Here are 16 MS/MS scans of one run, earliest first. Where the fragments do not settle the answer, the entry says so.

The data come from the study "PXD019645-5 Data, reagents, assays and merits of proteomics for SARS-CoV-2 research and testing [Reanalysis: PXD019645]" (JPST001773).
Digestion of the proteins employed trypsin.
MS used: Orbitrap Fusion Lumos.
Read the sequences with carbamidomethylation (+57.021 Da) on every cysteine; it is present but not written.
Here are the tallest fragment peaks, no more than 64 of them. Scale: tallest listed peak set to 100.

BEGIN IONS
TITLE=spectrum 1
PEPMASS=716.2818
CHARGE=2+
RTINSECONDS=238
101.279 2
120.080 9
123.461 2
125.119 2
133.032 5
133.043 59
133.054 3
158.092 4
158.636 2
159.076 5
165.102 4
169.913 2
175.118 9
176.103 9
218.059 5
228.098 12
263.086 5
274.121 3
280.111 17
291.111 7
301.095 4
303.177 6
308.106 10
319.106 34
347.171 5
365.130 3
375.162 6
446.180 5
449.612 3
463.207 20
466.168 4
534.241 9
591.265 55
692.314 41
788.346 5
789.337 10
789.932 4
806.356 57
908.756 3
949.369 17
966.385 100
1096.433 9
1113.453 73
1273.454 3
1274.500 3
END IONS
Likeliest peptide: TGCFCNTGACQR
How sure: 0.99
Mods: only the fixed ones
Chemical formula: C54H86N20O20S3
Order not shown by the fragments: T1-G2
Fragment matches: 120.080 imm F, 133.043 imm C(cam), 158.092 y1-NH3, 159.076 b2, 175.118 y1, 218.059 internal GC, 280.111 internal CF-CO, 291.111 a3, 301.095 b3-H2O, 303.177 y2, 308.106 internal CF, 319.106 b3, 365.130 internal GCF, 446.180 y3-NH3, 463.207 y3, 534.241 y4, 591.265 y5, 692.314 y6, 788.346 y7-H2O, 789.337 y7-NH3, 806.356 y7, 966.385 y8, 1096.433 y9-NH3, 1113.453 y9

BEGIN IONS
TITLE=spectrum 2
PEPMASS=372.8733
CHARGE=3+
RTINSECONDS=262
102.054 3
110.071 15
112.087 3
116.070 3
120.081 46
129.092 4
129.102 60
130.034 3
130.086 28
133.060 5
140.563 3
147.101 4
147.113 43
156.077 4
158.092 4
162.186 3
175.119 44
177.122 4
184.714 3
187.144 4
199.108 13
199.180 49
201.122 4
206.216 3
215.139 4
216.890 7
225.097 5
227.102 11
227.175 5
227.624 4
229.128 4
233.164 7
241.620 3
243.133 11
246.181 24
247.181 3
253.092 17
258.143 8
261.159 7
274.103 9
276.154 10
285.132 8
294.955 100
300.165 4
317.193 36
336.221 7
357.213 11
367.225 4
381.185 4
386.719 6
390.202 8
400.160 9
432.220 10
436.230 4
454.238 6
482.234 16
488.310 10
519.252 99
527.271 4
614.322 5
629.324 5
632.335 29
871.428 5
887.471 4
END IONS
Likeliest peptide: TKDHFLEVK
How sure: 0.99
Mods: none
Chemical formula: C51H81N13O15
Order not shown by the fragments: T1-K2, L6-E7
Fragment matches: 102.054 imm E, 110.071 imm H, 120.081 imm F, 129.102 y1-H2O, 130.086 y1-NH3, 147.113 y1, 241.620 b4(2+), 246.181 y2, 357.213 y3-H2O, 381.185 internal KDH, 386.719 y6(2+), 390.202 internal FLE, 400.160 internal DHF, 454.238 a4, 482.234 b4, 488.310 y4, 871.428 b7, 887.471 y7

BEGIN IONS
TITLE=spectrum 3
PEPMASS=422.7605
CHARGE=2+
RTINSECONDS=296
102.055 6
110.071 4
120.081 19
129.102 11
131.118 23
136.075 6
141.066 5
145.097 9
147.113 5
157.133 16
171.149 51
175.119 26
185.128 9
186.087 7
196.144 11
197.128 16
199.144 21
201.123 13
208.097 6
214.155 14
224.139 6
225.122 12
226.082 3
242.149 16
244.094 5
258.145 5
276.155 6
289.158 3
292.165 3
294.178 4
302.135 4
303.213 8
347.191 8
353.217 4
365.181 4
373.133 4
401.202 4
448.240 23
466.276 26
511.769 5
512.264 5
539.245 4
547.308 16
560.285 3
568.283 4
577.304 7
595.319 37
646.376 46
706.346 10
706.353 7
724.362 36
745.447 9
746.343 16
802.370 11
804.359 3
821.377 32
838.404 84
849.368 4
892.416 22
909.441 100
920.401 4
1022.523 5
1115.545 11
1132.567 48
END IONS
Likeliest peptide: VVVVTAEK
How sure: 0.99
Mods: none
Chemical formula: C38H69N9O12
Order not shown by the fragments: none
Fragment matches: 102.055 imm E, 129.102 y1-H2O, 147.113 y1, 171.149 a2, 199.144 b2, 258.145 y2-H2O, 276.155 y2, 302.135 internal TAE, 347.191 y3, 401.202 internal VTAE, 448.240 y4, 547.308 y5, 646.376 y6, 745.447 y7
Probable co-eluting peptide: IQLANEEYKR (3+), giving 175.119 y1, 242.149 b2, 303.213 y2, 466.276 y3, 595.319 y4, 724.362 y5, 838.404 y6, 909.441 y7, 1022.523 y8

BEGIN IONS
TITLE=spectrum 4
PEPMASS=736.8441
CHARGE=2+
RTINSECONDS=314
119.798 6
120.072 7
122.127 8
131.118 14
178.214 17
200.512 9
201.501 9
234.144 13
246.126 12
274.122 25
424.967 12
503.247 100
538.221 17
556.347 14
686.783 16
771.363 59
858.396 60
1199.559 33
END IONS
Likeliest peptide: ICNGGLSPGNPGDSK
How sure: 0.90
Mods: only the fixed ones
Chemical formula: C59H97N19O23S
Order not shown by the fragments: I1-C2, N3-L6, P8-N10, P11-D13, S14-K15
Fragment matches: 234.144 y2, 246.126 a2, 274.122 b2, 503.247 y5, 771.363 y8, 858.396 y9, 1199.559 y13

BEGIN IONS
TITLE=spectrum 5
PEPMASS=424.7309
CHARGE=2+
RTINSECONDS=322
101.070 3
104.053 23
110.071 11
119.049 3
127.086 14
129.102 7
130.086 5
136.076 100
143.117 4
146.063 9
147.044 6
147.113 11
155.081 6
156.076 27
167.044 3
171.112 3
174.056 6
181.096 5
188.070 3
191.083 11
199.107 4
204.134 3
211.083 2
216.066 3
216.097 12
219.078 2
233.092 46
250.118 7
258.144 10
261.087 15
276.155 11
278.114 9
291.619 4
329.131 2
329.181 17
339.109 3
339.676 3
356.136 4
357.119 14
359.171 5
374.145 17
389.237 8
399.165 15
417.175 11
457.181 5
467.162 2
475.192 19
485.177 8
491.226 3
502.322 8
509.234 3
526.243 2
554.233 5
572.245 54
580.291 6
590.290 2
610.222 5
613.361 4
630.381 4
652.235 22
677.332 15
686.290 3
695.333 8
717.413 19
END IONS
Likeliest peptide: MSQLIEK
How sure: 0.99
Mods: none
Chemical formula: C36H65N9O12S
Order not shown by the fragments: none
Fragment matches: 101.070 imm Q, 104.053 imm M, 129.102 y1-H2O, 130.086 y1-NH3, 147.113 y1, 191.083 a2, 219.078 b2, 258.144 y2-H2O, 276.155 y2, 329.131 b3-H2O, 389.237 y3, 502.322 y4, 630.381 y5, 717.413 y6

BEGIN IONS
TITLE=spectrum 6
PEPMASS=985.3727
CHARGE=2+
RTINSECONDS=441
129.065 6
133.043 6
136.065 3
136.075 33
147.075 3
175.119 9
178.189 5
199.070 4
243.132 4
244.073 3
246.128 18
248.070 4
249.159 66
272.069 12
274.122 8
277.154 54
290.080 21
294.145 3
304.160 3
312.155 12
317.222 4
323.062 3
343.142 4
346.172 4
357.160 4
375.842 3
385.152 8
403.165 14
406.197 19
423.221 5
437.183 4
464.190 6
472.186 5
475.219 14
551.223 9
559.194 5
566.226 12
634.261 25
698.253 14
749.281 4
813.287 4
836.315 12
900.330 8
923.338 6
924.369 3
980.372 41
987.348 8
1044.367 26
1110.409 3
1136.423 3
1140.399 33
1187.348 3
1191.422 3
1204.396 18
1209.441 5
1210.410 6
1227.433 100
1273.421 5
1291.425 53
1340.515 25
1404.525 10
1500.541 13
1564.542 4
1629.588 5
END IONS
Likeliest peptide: YLECISCGSSDM[Oxidation]SCER
How sure: 0.99
Mods: oxidation on M12
Chemical formula: C75H120N22O32S4
Order not shown by the fragments: Y1-L2
Fragment matches: 133.043 imm C(cam), 136.075 imm Y, 175.119 y1, 243.132 internal LE, 246.128 internal CI-CO, 248.070 internal SC, 249.159 a2, 272.069 internal EC-H2O, 274.122 internal CI, 277.154 b2, 290.080 internal EC, 304.160 y2, 385.152 internal LEC-H2O, 403.165 internal LEC, 406.197 b3, 464.190 y3, 551.223 y4, 566.226 b4, 634.261 y5-CH4SO, 698.253 y5, 749.281 y6-CH4SO, 813.287 y6, 836.315 y7-CH4SO, 980.372 y9-CH4SO, 987.348 y8, 1044.367 y9, 1140.399 y10-CH4SO, 1204.396 y10, 1227.433 y11-CH4SO, 1273.421 y11-H2O, 1291.425 y11, 1340.515 y12-CH4SO, 1404.525 y12, 1500.541 y13-CH4SO, 1564.542 y13, 1629.588 y14-CH4SO

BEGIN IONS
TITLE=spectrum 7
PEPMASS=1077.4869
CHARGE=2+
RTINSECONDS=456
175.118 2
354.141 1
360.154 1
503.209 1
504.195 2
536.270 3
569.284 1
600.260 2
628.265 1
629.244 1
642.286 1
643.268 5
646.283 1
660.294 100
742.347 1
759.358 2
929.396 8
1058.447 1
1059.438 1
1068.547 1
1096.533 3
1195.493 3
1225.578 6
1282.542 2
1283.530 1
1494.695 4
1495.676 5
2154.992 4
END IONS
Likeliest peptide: SSGQSAQLLSHEPGDPPCMR
How sure: 0.90
Mods: only the fixed ones
Chemical formula: C87H140N28O32S2
Order not shown by the fragments: S1-Q4, S5-Q7, P13-D15, P16-M19
Fragment matches: 175.118 y1, 354.141 internal SHE, 360.154 b4, 628.265 b7-H2O, 629.244 b7-NH3, 643.268 y5-NH3, 646.283 b7, 660.294 y5, 742.347 b8-NH3, 759.358 b8, 929.396 y8, 1058.447 y9, 1068.547 a11, 1096.533 b11, 1195.493 y10, 1225.578 b12, 1282.542 y11, 1494.695 b15

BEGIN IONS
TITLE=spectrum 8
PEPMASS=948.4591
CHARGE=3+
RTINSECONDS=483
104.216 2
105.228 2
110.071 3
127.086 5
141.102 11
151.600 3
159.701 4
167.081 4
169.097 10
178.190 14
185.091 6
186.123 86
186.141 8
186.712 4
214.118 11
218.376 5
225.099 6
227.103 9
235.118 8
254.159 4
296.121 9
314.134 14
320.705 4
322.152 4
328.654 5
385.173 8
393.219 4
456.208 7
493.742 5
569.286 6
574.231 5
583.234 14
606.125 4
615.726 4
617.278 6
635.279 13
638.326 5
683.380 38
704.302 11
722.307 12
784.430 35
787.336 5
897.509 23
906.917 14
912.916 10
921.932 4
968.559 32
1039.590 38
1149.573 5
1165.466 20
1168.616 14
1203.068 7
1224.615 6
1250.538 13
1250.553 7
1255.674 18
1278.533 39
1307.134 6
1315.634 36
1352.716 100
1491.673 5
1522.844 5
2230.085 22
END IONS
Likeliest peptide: NVPESSPHSPCEGLPSEAALTPRPEGK
How sure: 0.90
Mods: only the fixed ones
Chemical formula: C120H191N35O43S
Order not shown by the fragments: N1-V2, P3-S6, P7-E12, G13-L14, P22-K27
Fragment matches: 110.071 imm H, 167.081 internal SP-H2O, 185.091 internal SP, 186.123 a2, 214.118 b2, 225.099 internal HS, 227.103 internal PE, 235.118 internal PH, 254.159 internal PR, 314.134 internal PES, 322.152 internal SPH, 385.173 internal PSEA, 456.208 internal PSEAA, 635.279 internal PESSPH, 683.380 y6, 784.430 y7, 897.509 y8, 968.559 y9, 1039.590 y10, 1168.616 y11, 1255.674 y12, 1307.134 y25-NH3(2+), 1315.634 y25(2+), 1352.716 y13, 1491.673 b14, 1522.844 y15, 2230.085 y21

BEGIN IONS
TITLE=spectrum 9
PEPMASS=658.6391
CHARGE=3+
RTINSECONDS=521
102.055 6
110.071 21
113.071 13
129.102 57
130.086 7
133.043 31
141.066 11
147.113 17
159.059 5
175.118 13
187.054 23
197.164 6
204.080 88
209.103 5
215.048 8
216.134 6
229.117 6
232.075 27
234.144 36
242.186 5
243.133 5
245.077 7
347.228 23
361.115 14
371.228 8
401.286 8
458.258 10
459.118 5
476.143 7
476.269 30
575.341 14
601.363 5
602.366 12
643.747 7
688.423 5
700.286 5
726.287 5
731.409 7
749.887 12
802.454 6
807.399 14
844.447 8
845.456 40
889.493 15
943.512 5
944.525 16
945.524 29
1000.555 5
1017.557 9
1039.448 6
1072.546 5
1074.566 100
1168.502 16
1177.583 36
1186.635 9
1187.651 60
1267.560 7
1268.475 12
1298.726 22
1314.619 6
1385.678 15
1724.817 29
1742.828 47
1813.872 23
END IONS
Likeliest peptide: CAEDLAHCQSNLVELSK
How sure: 0.99
Mods: only the fixed ones
Chemical formula: C80H132N24O30S2
Order not shown by the fragments: A6-H7
Fragment matches: 102.055 imm E, 110.071 imm H, 129.102 y1-H2O, 130.086 y1-NH3, 133.043 a1, 147.113 y1, 204.080 a2, 209.103 internal AH, 216.134 y2-H2O, 229.117 internal DL, 232.075 b2, 234.144 y2, 243.133 internal EL, 245.077 internal ED, 347.228 y3, 361.115 b3, 458.258 y4-H2O, 476.143 b4, 476.269 y4, 575.341 y5, 643.747 b11(2+), 688.423 y6, 700.286 b12(2+), 749.887 y13(2+), 802.454 y7, 807.399 y14(2+), 889.493 y8, 1017.557 y9, 1177.583 y10, 1268.475 b11-H2O, 1385.678 y12, 1724.817 y15-H2O, 1742.828 y15, 1813.872 y16
Probable co-eluting peptide: KLEVNEAELLR (2+), giving 175.118 y1, 242.186 b2, 371.228 b3, 401.286 y3, 601.363 y5, 844.447 y7, 943.512 y8

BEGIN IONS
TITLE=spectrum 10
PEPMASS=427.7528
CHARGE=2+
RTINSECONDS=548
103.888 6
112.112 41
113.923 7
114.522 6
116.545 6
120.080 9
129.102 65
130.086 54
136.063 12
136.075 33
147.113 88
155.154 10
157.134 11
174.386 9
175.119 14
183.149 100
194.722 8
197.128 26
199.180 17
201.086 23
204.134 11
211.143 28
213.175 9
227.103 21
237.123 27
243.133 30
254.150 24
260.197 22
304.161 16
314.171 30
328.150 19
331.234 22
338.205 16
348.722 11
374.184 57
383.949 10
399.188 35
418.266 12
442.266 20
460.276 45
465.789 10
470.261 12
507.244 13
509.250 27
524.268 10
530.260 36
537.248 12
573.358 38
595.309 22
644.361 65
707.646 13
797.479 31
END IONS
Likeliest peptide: LPSPEALK
How sure: 0.95
Mods: none
Chemical formula: C39H67N9O12
Order not shown by the fragments: L1-P2, S3-P4
Fragment matches: 129.102 y1-H2O, 130.086 y1-NH3, 147.113 y1, 183.149 a2, 211.143 b2, 260.197 y2, 314.171 y6-NH3(2+), 331.234 y3, 442.266 y4-H2O, 460.276 y4, 524.268 b5, 595.309 b6, 644.361 y6

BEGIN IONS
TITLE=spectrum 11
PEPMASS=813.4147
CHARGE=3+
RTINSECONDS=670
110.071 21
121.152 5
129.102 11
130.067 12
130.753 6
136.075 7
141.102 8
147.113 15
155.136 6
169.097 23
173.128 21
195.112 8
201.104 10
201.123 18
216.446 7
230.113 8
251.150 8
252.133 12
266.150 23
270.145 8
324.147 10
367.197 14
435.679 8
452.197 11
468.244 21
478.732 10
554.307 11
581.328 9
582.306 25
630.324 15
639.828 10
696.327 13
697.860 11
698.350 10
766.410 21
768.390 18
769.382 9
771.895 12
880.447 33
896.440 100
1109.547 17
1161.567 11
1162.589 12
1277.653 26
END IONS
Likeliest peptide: SIMIHWQPPAPATQNGQITGYK
How sure: 0.99
Mods: none
Chemical formula: C110H168N30O31S
Order not shown by the fragments: S1-I2, M3-H5, P8-A10, P11-A12, T13-Q14, G16-Q17, G20-Y21
Fragment matches: 110.071 imm H, 129.102 y1-H2O, 136.075 imm Y, 141.102 internal PA-CO, 147.113 y1, 169.097 internal PA, 173.128 a2, 195.112 internal PP, 201.123 b2, 230.113 internal TQ, 251.150 internal IH, 252.133 internal PAT-H2O, 266.150 internal PPA, 270.145 internal PAT, 324.147 internal HW, 367.197 y3, 468.244 y4, 554.307 a5, 581.328 y5, 582.306 b5, 630.324 y12-H2O(2+), 766.410 y7, 768.390 b6, 771.895 y15(2+), 880.447 y8, 896.440 b7, 1109.547 y10, 1161.567 b10, 1162.589 y11-H2O, 1277.653 y12

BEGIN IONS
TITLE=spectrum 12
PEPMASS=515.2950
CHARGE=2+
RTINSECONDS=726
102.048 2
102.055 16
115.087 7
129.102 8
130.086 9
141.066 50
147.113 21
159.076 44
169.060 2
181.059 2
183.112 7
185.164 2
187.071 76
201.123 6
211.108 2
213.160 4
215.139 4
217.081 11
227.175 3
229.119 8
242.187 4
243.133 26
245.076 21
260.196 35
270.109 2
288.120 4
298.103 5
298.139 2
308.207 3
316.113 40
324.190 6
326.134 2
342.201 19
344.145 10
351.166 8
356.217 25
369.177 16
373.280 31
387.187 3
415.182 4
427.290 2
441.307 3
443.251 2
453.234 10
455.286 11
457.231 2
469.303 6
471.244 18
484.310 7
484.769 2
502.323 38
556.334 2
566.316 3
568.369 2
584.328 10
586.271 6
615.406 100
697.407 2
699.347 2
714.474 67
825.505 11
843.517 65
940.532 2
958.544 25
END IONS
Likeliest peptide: ADEVLEILK
How sure: 0.99
Mods: none
Chemical formula: C46H80N10O16
Order not shown by the fragments: none
Fragment matches: 102.055 imm E, 129.102 y1-H2O, 130.086 y1-NH3, 147.113 y1, 159.076 a2, 169.060 b2-H2O, 185.164 internal VL-CO, 187.071 b2, 201.123 internal EV-CO, 211.108 internal EV-H2O, 213.160 internal VL, 215.139 internal LE-CO, 217.081 internal DE-CO, 227.175 internal IL, 229.119 internal EV, 242.187 y2-H2O, 243.133 internal LE, 245.076 internal DE, 260.196 y2, 288.120 a3, 298.103 b3-H2O, 308.207 y5(2+), 316.113 b3, 324.190 internal EVL-H2O, 326.134 internal DEV-H2O, 342.201 internal EVL, 344.145 internal DEV, 356.217 internal LEI, 373.280 y3, 387.187 a4, 415.182 b4, 455.286 internal VLEI, 457.231 internal DEVL, 469.303 internal LEIL, 471.244 internal EVLE, 484.310 y4-H2O, 502.323 y4, 615.406 y5, 714.474 y6, 825.505 y7-H2O, 843.517 y7, 940.532 y8-H2O, 958.544 y8

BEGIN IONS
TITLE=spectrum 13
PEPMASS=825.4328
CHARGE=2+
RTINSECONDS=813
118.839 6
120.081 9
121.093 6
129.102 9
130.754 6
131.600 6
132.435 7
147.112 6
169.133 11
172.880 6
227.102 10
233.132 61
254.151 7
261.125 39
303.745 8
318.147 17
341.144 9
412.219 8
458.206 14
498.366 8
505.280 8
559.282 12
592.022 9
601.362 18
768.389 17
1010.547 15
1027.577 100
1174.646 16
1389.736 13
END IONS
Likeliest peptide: M[Oxidation]LGSAFPETVNNLLK
How sure: 0.90
Mods: oxidation on M1
Chemical formula: C73H120N18O23S
Order not shown by the fragments: M1-L2, S4-A5, P7-V10, N11-L14
Fragment matches: 120.081 imm F, 129.102 y1-H2O, 147.112 y1, 227.102 internal PE, 233.132 a2, 254.151 b3-CH4SO, 261.125 b2, 318.147 b3, 412.219 b5-CH4SO, 458.206 b5-H2O, 505.280 y9-H2O(2+), 559.282 b6-CH4SO, 601.362 y5, 1010.547 y9-NH3, 1027.577 y9, 1174.646 y10, 1389.736 y13

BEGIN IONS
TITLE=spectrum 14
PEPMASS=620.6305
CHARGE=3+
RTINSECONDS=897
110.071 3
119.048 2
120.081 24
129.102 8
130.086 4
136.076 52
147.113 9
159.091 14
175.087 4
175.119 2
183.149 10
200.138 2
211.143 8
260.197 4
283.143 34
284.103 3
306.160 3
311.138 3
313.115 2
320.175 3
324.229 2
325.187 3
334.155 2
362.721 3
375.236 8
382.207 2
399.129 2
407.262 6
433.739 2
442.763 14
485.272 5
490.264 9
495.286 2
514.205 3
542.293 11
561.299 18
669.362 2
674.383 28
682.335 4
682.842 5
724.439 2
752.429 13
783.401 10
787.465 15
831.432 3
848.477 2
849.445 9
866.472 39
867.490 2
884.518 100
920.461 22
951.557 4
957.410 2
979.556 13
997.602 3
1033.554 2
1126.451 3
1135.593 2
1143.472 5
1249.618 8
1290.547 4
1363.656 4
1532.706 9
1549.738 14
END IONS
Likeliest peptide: YFWNDTIHNFDFLK
How sure: 0.50
Also possible: YFWNDTLHNFDFLK (0.50)
I/L variants: identical fragment masses.
Fragment matches (top candidate): 110.071 imm H, 120.081 imm F, 129.102 y1-H2O, 130.086 y1-NH3, 136.076 imm Y, 147.113 y1, 159.091 imm W, 260.197 y2, 283.143 a2, 311.138 b2, 407.262 y3, 514.205 internal HNFD, 669.362 y5, 682.335 y11(2+), 682.842 y11(2+) iso1, 783.401 y6, 920.461 y7, 1033.554 y8, 1249.618 y10, 1363.656 y11, 1532.706 y12-NH3, 1549.738 y12

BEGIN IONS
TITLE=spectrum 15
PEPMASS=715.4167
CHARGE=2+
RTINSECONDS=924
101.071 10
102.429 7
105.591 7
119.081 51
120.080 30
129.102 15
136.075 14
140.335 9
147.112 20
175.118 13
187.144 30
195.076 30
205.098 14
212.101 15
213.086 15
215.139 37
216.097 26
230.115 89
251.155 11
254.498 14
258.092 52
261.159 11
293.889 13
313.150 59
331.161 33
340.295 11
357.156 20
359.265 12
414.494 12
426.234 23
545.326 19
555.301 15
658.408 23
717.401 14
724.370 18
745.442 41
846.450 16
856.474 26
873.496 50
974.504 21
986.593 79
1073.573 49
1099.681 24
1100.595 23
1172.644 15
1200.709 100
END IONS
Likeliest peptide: TQTLLQSLGELVK
How sure: 0.99
Mods: none
Chemical formula: C63H112N16O21
Order not shown by the fragments: T1-Q2, G9-E10, L11-V12
Fragment matches: 101.071 imm Q, 129.102 y1-H2O, 147.112 y1, 187.144 internal TL-CO, 212.101 b2-H2O, 213.086 b2-NH3, 215.139 internal TL, 216.097 internal QS, 230.115 b2, 313.150 b3-H2O, 331.161 b3, 359.265 y3, 426.234 b4-H2O, 545.326 y5, 658.408 y6, 745.442 y7, 856.474 y8-NH3, 873.496 y8, 986.593 y9, 1099.681 y10, 1200.709 y11

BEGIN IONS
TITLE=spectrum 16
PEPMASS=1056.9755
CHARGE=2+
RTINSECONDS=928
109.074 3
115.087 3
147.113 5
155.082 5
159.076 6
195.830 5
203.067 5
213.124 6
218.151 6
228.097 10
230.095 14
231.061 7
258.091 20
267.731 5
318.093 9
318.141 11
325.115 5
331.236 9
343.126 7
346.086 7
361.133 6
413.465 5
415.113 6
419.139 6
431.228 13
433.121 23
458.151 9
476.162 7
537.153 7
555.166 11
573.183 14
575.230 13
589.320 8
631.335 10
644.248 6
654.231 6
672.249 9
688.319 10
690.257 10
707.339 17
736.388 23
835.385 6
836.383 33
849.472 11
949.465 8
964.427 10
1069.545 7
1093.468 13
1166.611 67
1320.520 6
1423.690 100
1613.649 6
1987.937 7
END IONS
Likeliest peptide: GTSDDDVPCPGYLFEEIAK
How sure: 0.99
Mods: only the fixed ones
Chemical formula: C92H137N21O34S
Order not shown by the fragments: G1-T2, S3-D4, D6-V7, P8-C9, G11-Y12
Fragment matches: 147.113 y1, 155.082 internal PG, 159.076 b2, 203.067 internal SD, 218.151 y2, 228.097 b3-H2O, 230.095 internal PC-CO, 231.061 internal DD, 258.091 internal PC, 318.093 internal SDD, 331.236 y3, 343.126 b4-H2O, 346.086 internal DDD, 361.133 b4, 419.139 internal TSDD, 431.228 internal PGYL, 433.121 internal SDDD, 458.151 b5-H2O, 476.162 b5, 573.183 b6-H2O, 575.230 internal PCPGY, 589.320 y5, 672.249 b7-H2O, 690.257 b7, 707.339 internal PGYLFE, 736.388 y6, 849.472 y7, 1069.545 y9, 1166.611 y10, 1423.690 y12